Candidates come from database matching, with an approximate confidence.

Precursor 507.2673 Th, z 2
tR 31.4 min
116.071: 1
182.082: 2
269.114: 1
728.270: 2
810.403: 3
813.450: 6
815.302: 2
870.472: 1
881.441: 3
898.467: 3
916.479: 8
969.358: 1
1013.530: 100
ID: AERRGWAAP
Assignment confidence: fairly confident
Modifications: none; Precursor mass error: -0.2 ppm; Backbone bonds with an ion: 2 of 8; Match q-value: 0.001; Species: Homo sapiens; Neutral mass: 1012.520 Da
Annotation:
  116.071 y1+
  810.403 b7-NH3+
  813.450 y7+
  870.472 a8+
  881.441 b8-NH3+
  898.467 b8+
  1013.530 p+

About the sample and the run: Biological source: Homo sapiens. The sample: strain: HCT116; material: colon cancer cells. The spectra come from peptides that were not subjected to protease digestion. Spectra were acquired on Orbitrap Fusion Lumos.